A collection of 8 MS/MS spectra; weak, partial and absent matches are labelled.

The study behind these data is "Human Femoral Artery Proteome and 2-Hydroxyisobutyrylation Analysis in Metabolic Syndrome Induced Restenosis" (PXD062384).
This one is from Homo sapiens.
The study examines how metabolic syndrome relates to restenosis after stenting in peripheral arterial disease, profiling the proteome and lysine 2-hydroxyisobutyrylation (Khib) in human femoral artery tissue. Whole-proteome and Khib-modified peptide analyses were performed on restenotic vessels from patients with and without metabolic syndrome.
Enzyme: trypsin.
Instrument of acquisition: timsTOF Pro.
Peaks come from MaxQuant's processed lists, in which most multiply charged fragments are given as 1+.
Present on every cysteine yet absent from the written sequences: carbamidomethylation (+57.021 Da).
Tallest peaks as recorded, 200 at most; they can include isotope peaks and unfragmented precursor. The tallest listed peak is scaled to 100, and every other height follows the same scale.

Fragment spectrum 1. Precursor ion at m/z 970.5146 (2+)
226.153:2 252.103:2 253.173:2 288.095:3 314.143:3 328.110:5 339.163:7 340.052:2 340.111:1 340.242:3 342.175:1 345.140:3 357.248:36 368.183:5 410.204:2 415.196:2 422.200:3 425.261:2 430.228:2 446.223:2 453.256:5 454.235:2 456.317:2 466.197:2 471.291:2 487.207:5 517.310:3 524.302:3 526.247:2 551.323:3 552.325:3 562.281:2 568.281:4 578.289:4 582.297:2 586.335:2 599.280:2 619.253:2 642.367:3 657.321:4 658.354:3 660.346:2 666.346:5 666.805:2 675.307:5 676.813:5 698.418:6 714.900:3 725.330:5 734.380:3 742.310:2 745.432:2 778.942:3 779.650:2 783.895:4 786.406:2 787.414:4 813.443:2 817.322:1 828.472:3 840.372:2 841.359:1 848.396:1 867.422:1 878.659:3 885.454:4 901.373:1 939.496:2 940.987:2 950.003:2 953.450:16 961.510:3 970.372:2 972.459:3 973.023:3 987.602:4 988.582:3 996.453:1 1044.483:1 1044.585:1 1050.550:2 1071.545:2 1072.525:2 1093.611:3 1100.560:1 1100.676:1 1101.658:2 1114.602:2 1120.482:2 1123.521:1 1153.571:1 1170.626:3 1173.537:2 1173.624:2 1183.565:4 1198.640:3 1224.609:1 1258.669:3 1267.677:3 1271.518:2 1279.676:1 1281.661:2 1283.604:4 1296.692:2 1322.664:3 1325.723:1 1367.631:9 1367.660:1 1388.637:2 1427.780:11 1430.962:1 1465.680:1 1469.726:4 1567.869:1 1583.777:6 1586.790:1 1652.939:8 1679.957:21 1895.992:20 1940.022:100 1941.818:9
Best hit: (+26.02)-TCPKPDDLPFSTVVPLK (0.85)
Explained intensity: 42% | Bonds covered: 8 of 16 | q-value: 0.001 | Organism: Homo sapiens | Order not fixed by the main ion series: T1-C2, P3-K4, P5-D6, P9-F10, S11-V13, P15-K17
Ion assignments:
- 357.248: y3
- 456.317: y4
- 599.280: b10^2
- 666.346: int PKPDDL
- 725.330: b6
- 783.895: b14-NH3^2
- 840.372: b7
- 953.450: b8
- 961.510: precursor-H2O^2
- 987.602: y9
- 1100.676: y10
- 1367.631: b12-H2O
- 1427.780: y13
- 1583.777: b14
- 1652.939: y15
- 1940.022: precursor

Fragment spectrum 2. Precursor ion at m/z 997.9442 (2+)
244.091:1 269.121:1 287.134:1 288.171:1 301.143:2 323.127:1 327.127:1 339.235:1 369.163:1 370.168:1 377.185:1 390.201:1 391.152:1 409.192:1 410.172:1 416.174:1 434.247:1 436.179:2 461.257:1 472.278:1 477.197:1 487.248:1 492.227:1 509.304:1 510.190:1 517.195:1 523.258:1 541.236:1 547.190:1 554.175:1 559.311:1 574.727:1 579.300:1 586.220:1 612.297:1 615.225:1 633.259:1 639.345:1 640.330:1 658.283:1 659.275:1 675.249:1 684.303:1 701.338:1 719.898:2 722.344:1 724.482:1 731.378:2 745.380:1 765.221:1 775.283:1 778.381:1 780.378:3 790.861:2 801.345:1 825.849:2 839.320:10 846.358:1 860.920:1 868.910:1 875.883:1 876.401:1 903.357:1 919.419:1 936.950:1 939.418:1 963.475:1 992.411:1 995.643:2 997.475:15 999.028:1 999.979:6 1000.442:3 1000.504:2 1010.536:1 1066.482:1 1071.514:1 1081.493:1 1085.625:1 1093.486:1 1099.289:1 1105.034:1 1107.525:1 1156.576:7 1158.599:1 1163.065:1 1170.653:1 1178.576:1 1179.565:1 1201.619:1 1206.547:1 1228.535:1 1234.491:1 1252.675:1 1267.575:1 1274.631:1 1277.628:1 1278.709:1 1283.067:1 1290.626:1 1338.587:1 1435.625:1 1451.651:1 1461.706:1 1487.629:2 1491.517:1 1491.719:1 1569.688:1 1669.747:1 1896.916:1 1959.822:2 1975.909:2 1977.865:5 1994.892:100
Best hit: unknown

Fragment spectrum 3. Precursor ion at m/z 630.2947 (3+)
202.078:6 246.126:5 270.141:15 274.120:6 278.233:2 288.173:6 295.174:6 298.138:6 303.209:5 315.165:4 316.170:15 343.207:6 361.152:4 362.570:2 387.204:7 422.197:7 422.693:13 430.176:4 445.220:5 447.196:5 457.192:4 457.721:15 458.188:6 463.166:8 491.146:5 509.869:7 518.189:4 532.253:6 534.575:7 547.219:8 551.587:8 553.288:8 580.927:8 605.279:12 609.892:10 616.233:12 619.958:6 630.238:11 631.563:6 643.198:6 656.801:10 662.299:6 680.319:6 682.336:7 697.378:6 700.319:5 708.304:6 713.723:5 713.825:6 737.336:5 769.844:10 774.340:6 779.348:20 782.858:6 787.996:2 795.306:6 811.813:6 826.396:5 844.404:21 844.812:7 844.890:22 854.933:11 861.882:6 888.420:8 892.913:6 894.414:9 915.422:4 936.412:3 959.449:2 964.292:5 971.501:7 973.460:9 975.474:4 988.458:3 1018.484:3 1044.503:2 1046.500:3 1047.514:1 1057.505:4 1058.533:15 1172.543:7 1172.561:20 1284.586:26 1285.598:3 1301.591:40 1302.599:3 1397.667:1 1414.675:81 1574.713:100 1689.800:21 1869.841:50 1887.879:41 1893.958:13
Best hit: NSLCIEN(+0.98)SCIAAHDKR (0.95)
Explained intensity: 36% | Bonds covered: 8 of 15 | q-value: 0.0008 | Organism: Homo sapiens | Order not fixed by the main ion series: N1-S2, S8-I10, A11-D14, K15-R16
Ion assignments:
- 298.138: b3-NH3
- 303.209: y2
- 315.165: b3
- 361.152: int SLC
- 387.204: int LCI
- 457.192: b4-H2O
- 518.189: int CIEN(+0.98)
- 697.378: y6
- 779.348: y13-NH3^2
- 844.404: y14^2
- 1057.505: y9
- 1172.543: y10
- 1284.586: y11-NH3
- 1285.598: y11-NH3 isotope
- 1301.591: y11
- 1302.599: y11 isotope
- 1397.667: y12-NH3
- 1414.675: y12
- 1574.713: y13

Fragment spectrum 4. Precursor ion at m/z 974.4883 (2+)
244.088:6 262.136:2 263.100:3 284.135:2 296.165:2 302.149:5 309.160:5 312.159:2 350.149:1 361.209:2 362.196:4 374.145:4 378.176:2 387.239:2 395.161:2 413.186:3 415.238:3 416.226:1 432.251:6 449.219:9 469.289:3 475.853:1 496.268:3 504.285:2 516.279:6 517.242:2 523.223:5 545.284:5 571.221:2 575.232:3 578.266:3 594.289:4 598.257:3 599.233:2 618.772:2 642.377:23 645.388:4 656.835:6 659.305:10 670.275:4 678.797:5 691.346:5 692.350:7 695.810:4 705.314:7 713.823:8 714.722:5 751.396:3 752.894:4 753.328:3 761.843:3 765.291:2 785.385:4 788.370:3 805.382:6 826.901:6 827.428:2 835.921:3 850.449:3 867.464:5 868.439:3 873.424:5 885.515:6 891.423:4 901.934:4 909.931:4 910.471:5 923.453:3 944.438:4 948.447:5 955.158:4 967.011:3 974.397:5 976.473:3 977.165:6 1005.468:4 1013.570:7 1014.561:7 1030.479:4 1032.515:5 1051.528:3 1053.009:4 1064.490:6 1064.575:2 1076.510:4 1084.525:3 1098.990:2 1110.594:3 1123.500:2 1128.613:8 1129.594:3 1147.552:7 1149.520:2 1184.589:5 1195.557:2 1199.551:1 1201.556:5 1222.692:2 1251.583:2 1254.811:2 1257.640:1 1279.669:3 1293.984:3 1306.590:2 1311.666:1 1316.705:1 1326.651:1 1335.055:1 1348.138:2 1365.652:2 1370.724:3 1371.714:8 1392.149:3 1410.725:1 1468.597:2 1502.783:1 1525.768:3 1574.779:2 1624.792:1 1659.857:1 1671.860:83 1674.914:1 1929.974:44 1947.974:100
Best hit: EFPGFLEN(+0.98)QKDPLAVDK (0.75) / EFPGFLENQ(+0.98)KDPLAVDK (0.20)
Organism: Homo sapiens
Ion assignments (top candidate):
- 262.136: y2
- 302.149: int FPG
- 361.209: y3
- 413.186: b4-H2O
- 415.238: int PGFL
- 432.251: y4
- 449.219: int FPGF
- 578.266: b5
- 642.377: y6
- 659.305: int PGFLEN(+0.98)
- 691.346: b6
- 785.385: b14-H2O^2
- 827.428: y15-H2O^2
- 885.515: y8
- 1013.570: y9
- 1110.594: y10-H2O
- 1128.613: y10
- 1257.640: y11
- 1306.590: b11
- 1370.724: y12
- 1671.860: y15
- 1947.974: precursor

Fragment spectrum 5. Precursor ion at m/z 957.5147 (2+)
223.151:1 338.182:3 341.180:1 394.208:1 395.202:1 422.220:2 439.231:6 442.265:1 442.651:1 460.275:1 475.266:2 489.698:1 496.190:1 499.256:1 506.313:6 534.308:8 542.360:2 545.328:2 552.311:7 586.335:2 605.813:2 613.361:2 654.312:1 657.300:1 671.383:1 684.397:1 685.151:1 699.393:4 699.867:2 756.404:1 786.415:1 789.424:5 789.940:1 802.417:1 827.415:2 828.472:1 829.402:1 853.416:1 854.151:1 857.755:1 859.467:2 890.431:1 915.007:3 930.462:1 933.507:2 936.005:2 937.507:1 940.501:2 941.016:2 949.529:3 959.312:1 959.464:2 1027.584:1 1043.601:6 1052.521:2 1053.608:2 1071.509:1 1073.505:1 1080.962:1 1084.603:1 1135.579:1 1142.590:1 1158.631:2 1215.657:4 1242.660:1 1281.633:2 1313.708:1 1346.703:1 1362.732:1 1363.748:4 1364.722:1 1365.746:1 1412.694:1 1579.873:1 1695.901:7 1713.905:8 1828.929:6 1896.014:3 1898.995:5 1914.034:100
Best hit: SLHTLFGDKLCT(-18.01)VATLR (0.35) / SLHTLFGDKLCTVAT(-18.01)LR (0.35) / SLHTLFGD(-18.01)KLCTVATLR (0.10)
Organism: Homo sapiens
Ion assignments (top candidate):
- 338.182: b3
- 439.231: b4
- 534.308: b5-H2O
- 552.311: b5
- 671.383: a6
- 699.393: b6
- 756.404: b7
- 802.417: y7
- 853.416: b8-H2O
- 1043.601: y9
- 1158.631: y10
- 1215.657: y11
- 1362.732: y12
- 1695.901: y15-H2O
- 1713.905: y15
- 1914.034: precursor

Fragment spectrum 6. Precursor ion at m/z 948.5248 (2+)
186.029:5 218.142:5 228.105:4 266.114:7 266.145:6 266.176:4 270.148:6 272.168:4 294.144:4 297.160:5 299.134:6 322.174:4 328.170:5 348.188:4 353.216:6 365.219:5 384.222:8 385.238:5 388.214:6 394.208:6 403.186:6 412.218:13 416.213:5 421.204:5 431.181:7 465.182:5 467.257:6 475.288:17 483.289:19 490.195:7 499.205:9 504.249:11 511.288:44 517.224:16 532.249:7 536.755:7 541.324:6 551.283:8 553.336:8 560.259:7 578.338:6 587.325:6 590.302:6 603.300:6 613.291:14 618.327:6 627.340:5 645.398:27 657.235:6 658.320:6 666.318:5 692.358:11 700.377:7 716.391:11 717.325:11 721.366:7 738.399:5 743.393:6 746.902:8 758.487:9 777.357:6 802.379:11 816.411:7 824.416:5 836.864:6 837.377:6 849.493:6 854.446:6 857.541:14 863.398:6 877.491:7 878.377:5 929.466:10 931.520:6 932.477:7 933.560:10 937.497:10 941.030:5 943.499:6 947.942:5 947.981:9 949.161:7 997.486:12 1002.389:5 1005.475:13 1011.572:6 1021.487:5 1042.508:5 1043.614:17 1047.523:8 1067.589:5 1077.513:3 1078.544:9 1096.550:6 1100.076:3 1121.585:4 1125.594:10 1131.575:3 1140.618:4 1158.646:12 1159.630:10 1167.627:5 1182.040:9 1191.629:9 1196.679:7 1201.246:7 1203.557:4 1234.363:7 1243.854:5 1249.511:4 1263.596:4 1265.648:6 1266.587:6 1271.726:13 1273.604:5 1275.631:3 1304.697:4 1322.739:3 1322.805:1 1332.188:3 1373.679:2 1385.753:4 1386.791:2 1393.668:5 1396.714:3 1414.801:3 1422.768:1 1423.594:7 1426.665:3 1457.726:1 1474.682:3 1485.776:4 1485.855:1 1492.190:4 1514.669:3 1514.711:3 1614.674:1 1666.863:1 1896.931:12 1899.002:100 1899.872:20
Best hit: SGGPLVNLDGEVIGINTLK (0.99)
Explained intensity: 19% | Bonds covered: 10 of 18 | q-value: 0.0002 | Specificity: one end was not made by the enzyme | Order not fixed by the main ion series: S1-P4, G10-E11, G14-I15, N16-K19
Ion assignments:
- 299.134: b4
- 384.222: a5
- 394.208: b5-H2O
- 412.218: b5
- 475.288: y4
- 511.288: b6
- 645.398: y6
- 758.487: y7
- 857.541: y8
- 1021.487: b11-H2O
- 1043.614: y10
- 1140.618: y11-H2O
- 1158.646: y11
- 1271.726: y12
- 1385.753: y13

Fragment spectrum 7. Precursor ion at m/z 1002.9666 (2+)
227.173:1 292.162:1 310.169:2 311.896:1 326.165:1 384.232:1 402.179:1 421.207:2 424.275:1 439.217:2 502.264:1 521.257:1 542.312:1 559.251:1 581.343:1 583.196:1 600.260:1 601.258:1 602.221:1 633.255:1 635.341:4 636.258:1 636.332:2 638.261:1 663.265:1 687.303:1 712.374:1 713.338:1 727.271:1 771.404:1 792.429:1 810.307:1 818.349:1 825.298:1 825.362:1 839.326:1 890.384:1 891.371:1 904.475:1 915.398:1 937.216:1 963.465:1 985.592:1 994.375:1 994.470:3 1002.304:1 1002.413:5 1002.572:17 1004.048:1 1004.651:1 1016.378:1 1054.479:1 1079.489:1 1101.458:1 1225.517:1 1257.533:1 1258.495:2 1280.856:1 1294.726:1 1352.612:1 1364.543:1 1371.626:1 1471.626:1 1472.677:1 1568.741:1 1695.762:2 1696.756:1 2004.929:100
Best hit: LLESSLSSSEGEEPVEYK with a sodium ion in place of a proton (+21.982 Da); the site is not settled (0.40)
Ion assignments:
- 227.173: b2
- 421.207: y3-H2O
- 439.217: y3
- 521.257: y4-NH3
- 635.341: y5
- 638.261: y11^2
- 712.374: b7-H2O
- 825.362: y15^2
- 904.475: b9
- 915.398: y7
- 994.470: precursor-NH3^2
- 1101.458: y9
- 1257.533: y11-H2O
- 1258.495: y11-NH3
- 1695.762: b16
- 1696.756: b16 isotope
- 2004.929: precursor

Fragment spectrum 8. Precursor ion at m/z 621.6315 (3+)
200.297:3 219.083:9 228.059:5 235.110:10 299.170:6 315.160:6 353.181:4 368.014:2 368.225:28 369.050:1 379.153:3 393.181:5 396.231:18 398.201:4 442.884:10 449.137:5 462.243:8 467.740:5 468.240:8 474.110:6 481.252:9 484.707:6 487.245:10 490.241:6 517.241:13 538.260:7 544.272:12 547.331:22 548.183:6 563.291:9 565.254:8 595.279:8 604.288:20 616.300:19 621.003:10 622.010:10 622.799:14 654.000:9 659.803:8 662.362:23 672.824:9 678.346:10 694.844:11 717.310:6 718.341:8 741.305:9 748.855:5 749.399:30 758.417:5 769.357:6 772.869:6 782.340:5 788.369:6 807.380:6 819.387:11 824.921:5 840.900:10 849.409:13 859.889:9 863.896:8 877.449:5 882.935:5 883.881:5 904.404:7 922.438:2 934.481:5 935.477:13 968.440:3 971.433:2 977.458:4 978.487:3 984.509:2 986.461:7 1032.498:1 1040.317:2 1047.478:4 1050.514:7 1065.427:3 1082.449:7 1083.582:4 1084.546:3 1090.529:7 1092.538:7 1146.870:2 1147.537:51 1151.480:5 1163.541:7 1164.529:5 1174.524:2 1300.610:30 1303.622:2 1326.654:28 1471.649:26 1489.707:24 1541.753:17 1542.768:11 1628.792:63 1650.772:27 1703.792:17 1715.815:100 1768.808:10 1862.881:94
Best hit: FSSQIHNN(+0.98)GQSDFRPK (0.75) / FSSQIHN(+0.98)NGQSDFRPK (0.20)
Organism: Homo sapiens
Ion assignments (top candidate):
- 235.110: b2
- 467.740: y8^2
- 484.707: b9-H2O^2
- 547.331: y4
- 563.291: b5
- 662.362: y5
- 749.399: y6
- 849.409: y15-H2O^2
- 877.449: y7
- 934.481: y8
- 968.440: b9-H2O
- 1032.498: y9-NH3
- 1163.541: y10
- 1300.610: y11
- 1541.753: y13
- 1542.768: y13 isotope
- 1628.792: y14
- 1715.815: y15
- 1862.881: precursor